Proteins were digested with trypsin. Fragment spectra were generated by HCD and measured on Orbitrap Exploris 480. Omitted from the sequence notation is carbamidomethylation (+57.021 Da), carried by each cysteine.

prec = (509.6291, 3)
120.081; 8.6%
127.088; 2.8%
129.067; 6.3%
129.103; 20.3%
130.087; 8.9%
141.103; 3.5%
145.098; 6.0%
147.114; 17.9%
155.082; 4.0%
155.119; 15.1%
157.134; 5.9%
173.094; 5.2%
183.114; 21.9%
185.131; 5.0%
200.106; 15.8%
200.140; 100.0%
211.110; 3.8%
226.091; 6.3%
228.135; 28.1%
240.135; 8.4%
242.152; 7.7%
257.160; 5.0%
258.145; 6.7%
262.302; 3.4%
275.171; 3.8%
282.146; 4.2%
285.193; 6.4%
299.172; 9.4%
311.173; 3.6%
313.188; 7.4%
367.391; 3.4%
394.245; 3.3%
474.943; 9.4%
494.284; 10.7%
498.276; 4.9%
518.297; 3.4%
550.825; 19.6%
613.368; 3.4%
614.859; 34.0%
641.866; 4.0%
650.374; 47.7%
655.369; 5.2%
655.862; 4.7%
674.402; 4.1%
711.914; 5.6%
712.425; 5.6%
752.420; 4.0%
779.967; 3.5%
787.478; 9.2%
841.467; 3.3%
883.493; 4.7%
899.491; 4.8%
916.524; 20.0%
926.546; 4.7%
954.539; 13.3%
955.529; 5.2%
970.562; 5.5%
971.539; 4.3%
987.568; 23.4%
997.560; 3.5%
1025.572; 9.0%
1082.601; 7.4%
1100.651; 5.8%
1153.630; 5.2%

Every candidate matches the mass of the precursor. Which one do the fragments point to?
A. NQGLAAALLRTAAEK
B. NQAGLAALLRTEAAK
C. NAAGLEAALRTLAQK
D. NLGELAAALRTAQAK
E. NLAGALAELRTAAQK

Answer: E (NLAGALAELRTAAQK). b and y ions that find a matching peak: 1 for A, 3 for B, 4 for C, 8 for D and 15 for E.

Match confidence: 99%
Matched peaks:
129.067 internal-AG
129.103 y1-H2O
130.087 y1-NH3
145.098 internal-TA-CO
147.114 y1
155.082 internal-TA-H2O
157.134 internal-LA-CO
173.094 internal-TA
185.131 internal-LA
200.106 internal-AQ
200.140 a2
211.110 b2-NH3
228.135 b2
242.152 internal-LAG
257.160 y2-H2O
258.145 y2-NH3
275.171 y2
282.146 b3-NH3
299.172 b3
313.188 internal-LAGA
394.245 y7²⁺
494.284 y9²⁺
518.297 y5
550.825 y10²⁺
614.859 y12²⁺
641.866 y13-NH3²⁺
650.374 y13²⁺
674.402 y6
787.478 y7
899.491 y8-NH3
916.524 y8
987.568 y9
1100.651 y10